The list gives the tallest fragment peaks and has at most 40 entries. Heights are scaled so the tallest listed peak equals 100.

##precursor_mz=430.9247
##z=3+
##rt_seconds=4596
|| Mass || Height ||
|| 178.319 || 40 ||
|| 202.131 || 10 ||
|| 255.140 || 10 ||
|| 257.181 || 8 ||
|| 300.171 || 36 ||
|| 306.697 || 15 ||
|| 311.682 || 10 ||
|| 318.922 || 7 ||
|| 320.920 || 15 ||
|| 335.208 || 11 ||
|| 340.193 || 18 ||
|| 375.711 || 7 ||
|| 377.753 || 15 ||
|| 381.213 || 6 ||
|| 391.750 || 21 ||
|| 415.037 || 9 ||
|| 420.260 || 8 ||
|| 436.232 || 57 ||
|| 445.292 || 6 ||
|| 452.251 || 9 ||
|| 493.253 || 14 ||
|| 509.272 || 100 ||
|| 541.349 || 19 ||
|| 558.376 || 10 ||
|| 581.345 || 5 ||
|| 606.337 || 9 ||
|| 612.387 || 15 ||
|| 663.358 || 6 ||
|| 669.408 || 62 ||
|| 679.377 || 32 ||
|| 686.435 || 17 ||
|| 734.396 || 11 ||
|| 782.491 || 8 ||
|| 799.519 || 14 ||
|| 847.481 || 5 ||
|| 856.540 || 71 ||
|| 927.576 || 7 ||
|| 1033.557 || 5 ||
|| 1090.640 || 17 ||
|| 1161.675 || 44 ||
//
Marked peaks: y3 at 381.213, y4 at 452.251, y5 at 509.272, y5²⁺ at 255.140, y6²⁺ at 311.682, y7 at 679.377, y7²⁺ at 340.193, y8²⁺ at 375.711, z2 at 202.131, z4 at 436.232, z5 at 493.253, z6 at 606.337, z7 at 663.358, z8 at 734.396, z9 at 847.481, z10 at 1033.557, b4 at 541.349, b5 at 612.387, b5²⁺ at 306.697, b6 at 669.408, b6²⁺ at 335.208, b7 at 782.491, b7²⁺ at 391.750, b8²⁺ at 420.260, c3 at 445.292, c4 at 558.376, c6 at 686.435, c7 at 799.519, c8 at 856.540, c9 at 927.576, c10 at 1090.640, c11 at 1161.675, c11²⁺ at 581.345, internal-IW at 300.171
Proposed peptide: KIWLAGLGAYAK (almost certain, 99%)
Modified residues: none
Elemental formula: C63H99N15O14
Theoretical neutral mass: 1289.7496 Da
Mass error: +2.1 ppm
Intensity explained: 88%
Backbone bonds with an ion: 10 of 11
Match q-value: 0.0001
Order not shown by the fragments: K1-I2

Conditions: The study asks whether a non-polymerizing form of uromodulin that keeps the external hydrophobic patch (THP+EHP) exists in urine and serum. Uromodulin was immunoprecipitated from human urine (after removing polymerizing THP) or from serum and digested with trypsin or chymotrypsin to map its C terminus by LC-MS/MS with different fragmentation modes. Recorded for this sample: organism: Homo sapiens; method: Orbitrap Fusion Lumos, trypsin digest, EThcD. Protein cleavage by trypsin. Ion dissociation was performed by EThcD.